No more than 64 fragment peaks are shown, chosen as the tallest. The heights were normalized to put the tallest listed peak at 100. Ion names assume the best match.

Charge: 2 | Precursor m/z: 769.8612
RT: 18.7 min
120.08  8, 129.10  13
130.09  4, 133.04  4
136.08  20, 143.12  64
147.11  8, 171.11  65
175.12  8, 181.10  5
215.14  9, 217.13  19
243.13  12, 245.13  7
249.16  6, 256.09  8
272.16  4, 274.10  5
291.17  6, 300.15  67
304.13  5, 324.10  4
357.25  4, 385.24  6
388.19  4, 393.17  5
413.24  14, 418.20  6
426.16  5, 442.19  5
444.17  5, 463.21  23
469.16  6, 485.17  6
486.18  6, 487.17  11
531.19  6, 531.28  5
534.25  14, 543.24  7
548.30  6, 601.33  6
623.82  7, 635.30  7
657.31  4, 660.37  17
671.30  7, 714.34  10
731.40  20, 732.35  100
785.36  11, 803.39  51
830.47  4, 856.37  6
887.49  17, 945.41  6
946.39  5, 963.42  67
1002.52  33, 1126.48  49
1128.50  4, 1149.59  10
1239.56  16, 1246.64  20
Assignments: 147.11 [y1 +K]; 291.17 [y3 +GS]; 463.21 [y4 +D[+57.0215]]; 534.25 [y5 +A]; 635.30 [y6 +T]; 732.35 [y7 +P]; 803.39 [y8 +A]; 963.42 [y9 +C[+57.0215]]; 1126.48 [y10 +Y]; 1239.56 [y11 +L]; 171.11 [b2 +GI]; 300.15 [b3 +E]; 413.24 [b4 +L]; 129.10 [y1-H2O]; 130.09 [y1-NH3]; 714.34 [y7-H2O]; 945.41 [y9-H2O]; 946.39 [y9-NH3]; 143.12 [a2]; 272.16 [a3]; 385.24 [a4]; 215.14 [int IE-CO]; 243.13 [int IE]; 324.10 [int YC[+57.0215]]; 442.19 [int PTAD[+57.0215]]; 133.04 [imm. C(cam)]; 136.08 [imm. Y]
Proposed peptides:
* GIELYC[+57.0215]APTAD[+57.0215]GSK (0.75)
* none of these (0.25)
Precursor neutral mass: 1537.708 Da

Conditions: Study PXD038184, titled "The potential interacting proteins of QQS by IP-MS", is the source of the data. Biological source: Arabidopsis thaliana. Conditions of this sample: material: anthers; time: flower stage 12-15; extract: immunoprecipitate. Protease: trypsin. The peptide ions were fragmented by HCD; the mass spectrometer was LTQ.